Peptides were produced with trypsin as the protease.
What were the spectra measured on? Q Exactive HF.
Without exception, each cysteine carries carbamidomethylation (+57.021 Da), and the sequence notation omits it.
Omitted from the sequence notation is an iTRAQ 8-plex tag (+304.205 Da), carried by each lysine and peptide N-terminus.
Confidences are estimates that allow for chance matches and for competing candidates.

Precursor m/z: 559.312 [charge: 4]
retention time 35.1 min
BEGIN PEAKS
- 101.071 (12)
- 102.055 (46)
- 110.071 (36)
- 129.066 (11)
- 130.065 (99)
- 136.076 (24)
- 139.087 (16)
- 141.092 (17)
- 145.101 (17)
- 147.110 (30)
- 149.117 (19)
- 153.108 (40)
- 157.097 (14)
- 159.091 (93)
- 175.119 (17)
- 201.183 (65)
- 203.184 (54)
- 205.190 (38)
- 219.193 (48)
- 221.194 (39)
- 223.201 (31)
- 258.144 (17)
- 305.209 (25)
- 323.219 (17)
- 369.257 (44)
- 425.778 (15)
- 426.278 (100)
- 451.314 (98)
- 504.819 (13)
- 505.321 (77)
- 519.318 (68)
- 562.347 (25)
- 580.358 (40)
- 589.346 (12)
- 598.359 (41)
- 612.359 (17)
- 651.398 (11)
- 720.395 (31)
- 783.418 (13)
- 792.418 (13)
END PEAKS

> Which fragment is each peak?
451.314 → y1 +K
580.358 → y2 +E
651.398 → y3 +A
369.257 → b1++ +K
426.278 → b2++ +N
519.318 → b3++ +W
612.359 → b4++ +W
720.395 → b6++ +TD
792.418 → b8++ +SG
562.347 → y2-H2O
783.418 → b8-H2O++
102.055 → imm. E
159.091 → imm. W
305.209 → cleaved tag

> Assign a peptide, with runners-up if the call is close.
KNWWTDSGAEK, 0.99